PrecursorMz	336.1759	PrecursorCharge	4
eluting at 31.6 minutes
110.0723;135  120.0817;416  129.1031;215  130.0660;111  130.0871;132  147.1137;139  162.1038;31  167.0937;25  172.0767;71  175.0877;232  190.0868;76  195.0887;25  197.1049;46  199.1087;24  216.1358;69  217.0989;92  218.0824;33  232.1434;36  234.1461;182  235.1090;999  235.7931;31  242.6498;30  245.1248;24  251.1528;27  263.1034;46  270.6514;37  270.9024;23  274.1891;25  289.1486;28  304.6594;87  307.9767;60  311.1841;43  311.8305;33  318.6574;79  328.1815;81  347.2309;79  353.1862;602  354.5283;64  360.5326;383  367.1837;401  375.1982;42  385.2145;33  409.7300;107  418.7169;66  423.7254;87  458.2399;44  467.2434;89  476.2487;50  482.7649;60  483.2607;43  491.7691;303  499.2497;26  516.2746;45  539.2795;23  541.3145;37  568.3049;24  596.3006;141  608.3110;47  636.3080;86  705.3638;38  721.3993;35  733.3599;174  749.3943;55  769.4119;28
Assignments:
immonium H	110.0723
immonium F	120.0817
y1-H2O	129.1031
y1-NH3	130.0871
y1	147.1137
y4+++	162.1038
int(GH-CO)	167.0937
int(GH)	195.0887
y2-H2O	216.1358
y2	234.1461
a2	235.1090
y4++	242.6498
int(HL)	251.1528
b2	263.1034
y10++++	270.6514
y10++++ M+1	270.9024
int(PGR)	311.1841
y9+++	328.1815
y3	347.2309
y10+++	360.5326
y9-H2O++	482.7649
y9-NH3++	483.2607
y9++	491.7691
int(PGRPM)	539.2795
y5	541.3145
int(PGRPMG)	596.3006
y7	769.4119
Sequence: DFPGRPMGHLSK (prob. 99%)
Monoisotopic mass: 1340.6659 Da; Mass error: +6.4 ppm; Intensity explained: 54%; Cleavages seen: 8 of 11; Protein's organism: Homo sapiens; Measured neutral mass: 1340.674 Da

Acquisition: This one is from Homo sapiens. Protease: trypsin. The technique used to fragment the peptides was HCD.